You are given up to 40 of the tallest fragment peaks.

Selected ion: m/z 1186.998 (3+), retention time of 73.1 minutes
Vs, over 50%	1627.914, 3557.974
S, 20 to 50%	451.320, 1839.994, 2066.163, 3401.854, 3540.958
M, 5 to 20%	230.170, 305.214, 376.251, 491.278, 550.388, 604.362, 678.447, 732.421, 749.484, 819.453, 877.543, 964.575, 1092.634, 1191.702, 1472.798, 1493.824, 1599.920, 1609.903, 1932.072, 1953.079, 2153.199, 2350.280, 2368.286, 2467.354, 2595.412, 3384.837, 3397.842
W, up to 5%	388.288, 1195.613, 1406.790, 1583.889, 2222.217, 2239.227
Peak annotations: [(451.320, "y1 +K[TMTpro]"), (550.388, "y2 +V"), (678.447, "y3 +Q"), (749.484, "y4 +A"), (877.543, "y5 +Q"), (964.575, "y6 +S"), (1092.634, "y7 +Q"), (1191.702, "y8 +V"), (1406.790, "y10 +SQ"), (1493.824, "y11 +S"), (1932.072, "y15"), (376.251, "b1 +[TMTpro]-A"), (491.278, "b2 +D"), (604.362, "b3 +I"), (732.421, "b4 +Q"), (819.453, "b5 +S"), (1195.613, "b9"), (1627.914, "b10 +K[TMTpro]"), (1839.994, "b12 +PD"), (1953.079, "b13 +I"), (2066.163, "b14 +L"), (2153.199, "b15 +S"), (2368.286, "b17 +SQ"), (2467.354, "b18 +V"), (2595.412, "b19 +Q"), (1609.903, "b10-18"), (2222.217, "b16-18"), (2350.280, "b17-18"), (1599.920, "a10"), (305.214, "intact tag")]
Ranked matches:
- [TMTpro]-ADIQSSSTTK[TMTpro]PDILSSQVQSQAQVK[TMTpro] 0.99
PTMs: a TMTpro tag on the N-terminus, a TMTpro tag on K10 and a TMTpro tag on K25 | Formula: C134[13C]21H263N35[15N]6O52 | Calculated mass: 3557.9722 Da | Explained intensity: 68% | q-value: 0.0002 | From protein: Protein piccolo (Pclo, Q9JKS6) | Order not shown by the fragments: S6-T9, P11-D12, S16-Q17

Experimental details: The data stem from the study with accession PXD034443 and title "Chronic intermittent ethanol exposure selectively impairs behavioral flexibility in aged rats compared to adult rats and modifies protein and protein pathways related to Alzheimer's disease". The sample was obtained from Rattus norvegicus. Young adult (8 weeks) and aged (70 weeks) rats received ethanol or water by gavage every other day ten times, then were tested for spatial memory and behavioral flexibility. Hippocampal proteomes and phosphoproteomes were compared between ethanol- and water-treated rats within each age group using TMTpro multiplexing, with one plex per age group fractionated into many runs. Conditions of this sample: material: hippocampus; time: young adult (8 weeks old at start); tmt mix: ethanol gavage and water gavage rats; fraction: 6. Digestion: trypsin. Instrument used: Q Exactive HF.